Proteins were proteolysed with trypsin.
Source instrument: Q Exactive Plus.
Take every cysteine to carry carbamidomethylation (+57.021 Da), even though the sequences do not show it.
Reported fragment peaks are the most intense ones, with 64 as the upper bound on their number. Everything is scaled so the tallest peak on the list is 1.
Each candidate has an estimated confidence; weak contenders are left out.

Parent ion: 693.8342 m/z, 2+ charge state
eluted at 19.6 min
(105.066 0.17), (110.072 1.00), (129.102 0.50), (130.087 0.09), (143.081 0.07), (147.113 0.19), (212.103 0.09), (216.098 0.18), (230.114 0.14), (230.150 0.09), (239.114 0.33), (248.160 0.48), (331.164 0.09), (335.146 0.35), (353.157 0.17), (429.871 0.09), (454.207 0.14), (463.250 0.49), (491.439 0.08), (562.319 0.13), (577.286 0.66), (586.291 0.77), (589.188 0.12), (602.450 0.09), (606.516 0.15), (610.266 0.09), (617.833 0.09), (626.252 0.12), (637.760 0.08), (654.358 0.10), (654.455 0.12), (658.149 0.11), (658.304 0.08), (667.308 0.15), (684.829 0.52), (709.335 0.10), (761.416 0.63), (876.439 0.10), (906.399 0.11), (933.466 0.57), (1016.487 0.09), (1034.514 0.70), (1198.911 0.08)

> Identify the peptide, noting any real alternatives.
SQHTGN[+0.9840]AQVSQTK
Conf.: 99%

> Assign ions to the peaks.
* 110.072 = imm H
* 129.102 = y1-H2O
* 130.087 = y1-NH3
* 147.113 = y1
* 212.103 = internal QT-H2O
* 216.098 = b2
* 230.114 = internal QT
* 230.150 = y2-H2O
* 239.114 = internal HT
* 248.160 = y2
* 335.146 = b3-H2O
* 353.157 = b3
* 454.207 = b4
* 463.250 = y4
* 562.319 = y5
* 577.286 = y11-H2O++
* 586.291 = y11++
* 626.252 = b6
* 684.829 = p-H2O++
* 761.416 = y7
* 876.439 = y8
* 906.399 = b9-H2O
* 933.466 = y9
* 1034.514 = y10

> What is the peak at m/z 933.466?
That's y9 at m/z 933.466, in other words the last 9 residues (GNAQVSQTK), charge 1+.

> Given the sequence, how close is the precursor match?
Calc. m/z 693.8340, error +0.2 ppm.